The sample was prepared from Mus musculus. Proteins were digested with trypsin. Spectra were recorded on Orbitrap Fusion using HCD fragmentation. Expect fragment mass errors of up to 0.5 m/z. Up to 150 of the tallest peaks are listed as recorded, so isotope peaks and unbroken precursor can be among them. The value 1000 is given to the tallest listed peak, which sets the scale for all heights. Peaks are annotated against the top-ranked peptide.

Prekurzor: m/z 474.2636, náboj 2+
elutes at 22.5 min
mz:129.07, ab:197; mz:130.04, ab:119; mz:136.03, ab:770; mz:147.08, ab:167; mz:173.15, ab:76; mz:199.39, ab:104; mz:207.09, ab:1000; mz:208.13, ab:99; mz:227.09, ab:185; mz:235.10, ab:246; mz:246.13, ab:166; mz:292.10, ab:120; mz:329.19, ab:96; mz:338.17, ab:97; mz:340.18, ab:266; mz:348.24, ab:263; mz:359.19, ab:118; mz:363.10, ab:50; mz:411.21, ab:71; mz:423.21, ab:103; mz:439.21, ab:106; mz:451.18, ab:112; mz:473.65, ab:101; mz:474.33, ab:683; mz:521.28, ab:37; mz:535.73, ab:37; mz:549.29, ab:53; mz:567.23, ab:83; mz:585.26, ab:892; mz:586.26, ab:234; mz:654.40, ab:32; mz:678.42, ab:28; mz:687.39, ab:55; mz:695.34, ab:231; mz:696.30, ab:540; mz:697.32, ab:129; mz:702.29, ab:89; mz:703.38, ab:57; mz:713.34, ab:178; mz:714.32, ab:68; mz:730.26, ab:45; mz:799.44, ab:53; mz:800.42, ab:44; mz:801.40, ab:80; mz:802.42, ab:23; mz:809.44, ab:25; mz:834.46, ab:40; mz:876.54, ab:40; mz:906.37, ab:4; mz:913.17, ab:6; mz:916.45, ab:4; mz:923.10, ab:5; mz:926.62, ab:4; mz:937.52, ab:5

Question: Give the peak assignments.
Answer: 147.08 -> y1, 246.13 -> y2, 359.19 -> y3, 585.26 -> y5, 713.34 -> y6, 876.54 -> y7, 439.21 -> y7++, 235.10 -> b2, 363.10 -> b3, 702.29 -> b6, 801.40 -> b7, 129.07 -> y1-H2O, 567.23 -> y5-H2O, 695.34 -> y6-H2O, 696.30 -> y6-NH3, 348.24 -> y6-H2O++, 207.09 -> a2, 136.03 -> imm Y, 586.26 -> y5 isotope, 697.32 -> y6-NH3 isotope, 714.32 -> y6 isotope, 802.42 -> b7 isotope

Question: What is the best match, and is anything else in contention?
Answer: AYQPEIVK
Conf.: 0.99
Alternatives: none found